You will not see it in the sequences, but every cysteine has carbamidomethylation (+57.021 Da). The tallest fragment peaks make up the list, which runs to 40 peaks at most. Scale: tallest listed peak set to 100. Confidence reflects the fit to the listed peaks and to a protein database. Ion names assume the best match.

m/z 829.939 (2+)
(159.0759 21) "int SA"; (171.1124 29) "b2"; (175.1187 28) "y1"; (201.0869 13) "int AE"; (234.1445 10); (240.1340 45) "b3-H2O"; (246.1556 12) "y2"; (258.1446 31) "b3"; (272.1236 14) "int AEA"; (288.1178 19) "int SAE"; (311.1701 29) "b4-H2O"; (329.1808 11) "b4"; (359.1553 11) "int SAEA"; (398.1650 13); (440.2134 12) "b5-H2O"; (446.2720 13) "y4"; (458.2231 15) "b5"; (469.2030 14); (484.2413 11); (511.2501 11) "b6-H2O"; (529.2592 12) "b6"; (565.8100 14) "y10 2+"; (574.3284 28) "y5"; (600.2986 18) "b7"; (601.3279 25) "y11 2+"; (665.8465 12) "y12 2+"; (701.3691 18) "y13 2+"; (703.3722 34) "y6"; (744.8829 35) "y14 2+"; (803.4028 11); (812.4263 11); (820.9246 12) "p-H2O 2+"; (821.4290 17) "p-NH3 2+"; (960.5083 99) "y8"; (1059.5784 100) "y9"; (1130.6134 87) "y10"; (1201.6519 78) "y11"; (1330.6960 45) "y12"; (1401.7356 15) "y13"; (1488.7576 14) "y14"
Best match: GLSAEAAVEKEQSLAR
How sure: 0.99
Calculated monoisotopic mass: 1657.8635 Da
Intensity explained: 93%
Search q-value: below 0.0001
From protein: phosphoenolpyruvate--protein phosphotransferase (SPO3034, Q5LP18)
Position in protein: 273-288
Observed mass: 1657.863 Da
Residues the ladder does not order: G1-L2, E9-K10, S13-L14

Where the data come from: The study's record names Alteromonas macleodii and Ruegeria pomeroyi DSS-3. Protein extracts, tryptic digest; trap and C18 Reprosil-Gold nanoLC column, 190 min formic acid/acetonitrile gradient; Orbitrap Fusion, orbitrap MS1 at 240000 resolution, data-dependent ion-trap MS/MS, label-free. Conditions of this sample: strain: DSS-3; material: cells; medium: acetate. Peptides were generated by digestion with trypsin. Instrument used: Orbitrap Fusion.